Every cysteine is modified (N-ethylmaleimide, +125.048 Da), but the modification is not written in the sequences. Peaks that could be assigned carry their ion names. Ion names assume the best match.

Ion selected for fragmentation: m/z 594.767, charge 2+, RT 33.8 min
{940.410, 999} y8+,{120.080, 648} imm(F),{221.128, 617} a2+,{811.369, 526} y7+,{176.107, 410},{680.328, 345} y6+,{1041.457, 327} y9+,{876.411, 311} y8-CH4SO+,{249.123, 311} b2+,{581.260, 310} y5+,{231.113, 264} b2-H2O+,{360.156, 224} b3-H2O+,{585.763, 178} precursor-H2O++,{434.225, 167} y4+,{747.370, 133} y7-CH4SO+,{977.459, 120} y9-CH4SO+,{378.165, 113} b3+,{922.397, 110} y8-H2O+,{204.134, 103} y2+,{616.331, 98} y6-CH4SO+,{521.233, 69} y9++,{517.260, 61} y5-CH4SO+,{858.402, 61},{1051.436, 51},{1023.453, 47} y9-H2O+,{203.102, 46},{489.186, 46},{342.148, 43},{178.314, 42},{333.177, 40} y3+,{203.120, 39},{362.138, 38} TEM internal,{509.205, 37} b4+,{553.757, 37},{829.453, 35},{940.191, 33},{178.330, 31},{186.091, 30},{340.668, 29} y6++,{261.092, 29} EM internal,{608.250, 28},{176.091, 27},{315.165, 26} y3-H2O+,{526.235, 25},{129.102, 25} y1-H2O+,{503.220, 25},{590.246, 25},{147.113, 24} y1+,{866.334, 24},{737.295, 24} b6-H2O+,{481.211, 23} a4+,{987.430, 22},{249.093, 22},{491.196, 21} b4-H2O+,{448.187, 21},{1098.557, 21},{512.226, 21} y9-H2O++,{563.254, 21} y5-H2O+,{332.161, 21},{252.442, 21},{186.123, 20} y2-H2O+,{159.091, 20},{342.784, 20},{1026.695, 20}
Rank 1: FTEMVM(ox)TEGK
Conf.: 0.99
Modified residues: oxidation on M6
Molecular formula: C50H81N11O18S2
Bonds covered: 9 of 9
Neutral mass: 1187.519 Da

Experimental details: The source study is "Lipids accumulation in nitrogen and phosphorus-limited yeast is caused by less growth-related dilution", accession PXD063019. The study's record names Yarrowia lipolytica and Rhodotorula toruloides. The sample: strain: IFO0880; material: cells; method: label-free data-dependent acquisition, Orbitrap Fusion Lumos. Proteins were cut into peptides with trypsin. The method of fragmentation was HCD.